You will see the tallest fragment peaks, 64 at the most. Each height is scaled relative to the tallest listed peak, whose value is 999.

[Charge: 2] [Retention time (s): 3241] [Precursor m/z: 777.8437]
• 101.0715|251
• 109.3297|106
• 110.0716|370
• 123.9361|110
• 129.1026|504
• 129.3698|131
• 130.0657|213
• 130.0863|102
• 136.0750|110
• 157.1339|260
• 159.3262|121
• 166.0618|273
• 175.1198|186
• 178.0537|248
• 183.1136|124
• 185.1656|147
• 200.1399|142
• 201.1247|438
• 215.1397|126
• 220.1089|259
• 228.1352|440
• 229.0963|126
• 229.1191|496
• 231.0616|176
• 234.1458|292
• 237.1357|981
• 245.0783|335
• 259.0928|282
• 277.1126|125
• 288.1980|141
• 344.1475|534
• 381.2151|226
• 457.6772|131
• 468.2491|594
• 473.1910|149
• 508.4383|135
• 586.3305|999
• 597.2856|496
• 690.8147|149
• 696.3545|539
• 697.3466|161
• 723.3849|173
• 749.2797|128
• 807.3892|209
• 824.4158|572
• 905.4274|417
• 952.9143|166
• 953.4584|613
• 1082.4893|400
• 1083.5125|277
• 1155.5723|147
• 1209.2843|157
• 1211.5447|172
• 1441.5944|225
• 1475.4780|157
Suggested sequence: LDDEEEQVESFSK
Conf.: 99%
Modified residues: none | Molecular formula: C65H99N15O29 | Backbone bonds with an ion: 11 of 12 | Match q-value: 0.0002
Annotated peaks:
y(2): 234.15
y(3): 381.22
y(4): 468.25
y(5): 597.29
y(6): 696.35
y(7): 824.42
y(8): 953.46
y(9): 1082.49
y(10): 1211.54
y(12): 1441.59
b(2): 229.12
b(3): 344.15
b(4): 473.19
y(1)-H2O: 129.10
y(1)-NH3: 130.09
y(7)-NH3: 807.39
a(2): 201.12
Q immonium: 101.07

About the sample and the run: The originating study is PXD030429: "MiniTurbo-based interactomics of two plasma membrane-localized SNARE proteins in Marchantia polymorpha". The specimen is from Marchantia polymorpha. The digesting enzyme was trypsin. How were the spectra acquired? On Q Exactive, using HCD.